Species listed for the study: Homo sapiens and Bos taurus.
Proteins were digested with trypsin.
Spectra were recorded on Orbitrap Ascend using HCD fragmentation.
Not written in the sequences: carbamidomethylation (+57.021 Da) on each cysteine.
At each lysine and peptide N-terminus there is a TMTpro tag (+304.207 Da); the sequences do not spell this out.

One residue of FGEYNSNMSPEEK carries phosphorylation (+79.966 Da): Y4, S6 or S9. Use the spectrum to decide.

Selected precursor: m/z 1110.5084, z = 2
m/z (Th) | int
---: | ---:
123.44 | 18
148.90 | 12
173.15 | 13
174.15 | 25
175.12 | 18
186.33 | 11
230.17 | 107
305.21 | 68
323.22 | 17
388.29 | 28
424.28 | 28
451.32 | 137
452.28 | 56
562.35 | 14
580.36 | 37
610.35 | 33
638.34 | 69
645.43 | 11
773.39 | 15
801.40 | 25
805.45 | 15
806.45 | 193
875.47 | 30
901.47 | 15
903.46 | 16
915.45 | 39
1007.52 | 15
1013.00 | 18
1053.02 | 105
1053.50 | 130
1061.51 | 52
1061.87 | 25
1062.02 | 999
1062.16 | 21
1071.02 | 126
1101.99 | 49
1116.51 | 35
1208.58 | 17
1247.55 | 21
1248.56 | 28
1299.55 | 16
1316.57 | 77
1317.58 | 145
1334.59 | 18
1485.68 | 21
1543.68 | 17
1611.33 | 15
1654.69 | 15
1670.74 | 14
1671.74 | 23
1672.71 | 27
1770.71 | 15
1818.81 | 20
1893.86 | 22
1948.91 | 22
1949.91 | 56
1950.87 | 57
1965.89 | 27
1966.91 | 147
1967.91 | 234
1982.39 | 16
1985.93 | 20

b7 at 1116.51 and b8 at 1247.55 can be matched with the modification on S9, but not with it on S6. b4 at 801.40, b5 at 915.45 and b7 at 1116.51 will fit S9 but will not fit Y4. S9 is the site: FGEYNSNMS[+79.9663]PEEK.

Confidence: high
Fragment matches: whole tag at 305.21 | a1 at 424.28 | y1 at 451.32 | b1 at 452.28 | y2 at 580.36 | a3 at 610.35 | b3 at 638.34 | b4 at 801.40 | y4 at 806.45 | y5-H3PO4 at 875.47 | b5 at 915.45 | precursor-H3PO4^2+ at 1061.51 | precursor-NH3^2+ at 1101.99 | b7 at 1116.51 | b8 at 1247.55 | b8 13C at 1248.56 | b9-H3PO4 at 1316.57 | y12-H3PO4 at 1670.74 | y12-H3PO4 13C at 1671.74